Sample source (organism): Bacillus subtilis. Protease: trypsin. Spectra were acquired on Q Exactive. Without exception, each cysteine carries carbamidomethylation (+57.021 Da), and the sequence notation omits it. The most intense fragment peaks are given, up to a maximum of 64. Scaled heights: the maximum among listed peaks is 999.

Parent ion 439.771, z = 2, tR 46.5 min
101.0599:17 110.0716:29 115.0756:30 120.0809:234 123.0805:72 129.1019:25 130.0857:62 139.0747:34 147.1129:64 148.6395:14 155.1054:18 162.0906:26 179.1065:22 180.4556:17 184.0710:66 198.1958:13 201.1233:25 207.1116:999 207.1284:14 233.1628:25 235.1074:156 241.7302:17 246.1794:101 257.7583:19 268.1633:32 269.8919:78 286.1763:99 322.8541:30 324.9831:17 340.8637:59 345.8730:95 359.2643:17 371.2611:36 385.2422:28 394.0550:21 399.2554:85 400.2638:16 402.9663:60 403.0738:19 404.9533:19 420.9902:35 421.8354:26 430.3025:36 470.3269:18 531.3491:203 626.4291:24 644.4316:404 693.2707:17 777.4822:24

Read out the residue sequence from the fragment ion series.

Precursor m/z = 439.771, charge = 2+, neutral mass = 877.527 Da.

y series | from C-terminus | start H2O + H+ (19.018):
y1 147.1129: +128.0951 = K
y2 246.1794: +99.0665 = V
y3 359.2643: +113.0849 = L/I
y4 430.3025: +71.0382 = A
y5 531.3491: +101.0466 = T
y6 644.4316: +113.0825 = L/I
Between the last y ion and the whole peptide (MH+): 234.10 = possibly A + Y, or F + S, or H + P

Partial sequence: [234.10]LTALVK. Each L may be isoleucine.

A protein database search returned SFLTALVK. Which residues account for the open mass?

234.10 Da is SF, whose residues add up to 234.100.
Whole peptide: calculated 877.527 Da, measured 877.527.

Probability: 0.99
Peak assignments: [(147.1129, "y1"), (246.1794, "y2"), (359.2643, "y3"), (430.3025, "y4"), (531.3491, "y5"), (644.4316, "y6"), (235.1074, "b2"), (129.1019, "y1-H2O"), (130.0857, "y1-NH3"), (626.4291, "y6-H2O"), (207.1116, "a2"), (268.1633, "internal-LTA-H2O"), (286.1763, "internal-LTA"), (385.2422, "internal-TALV"), (120.0809, "F immonium")]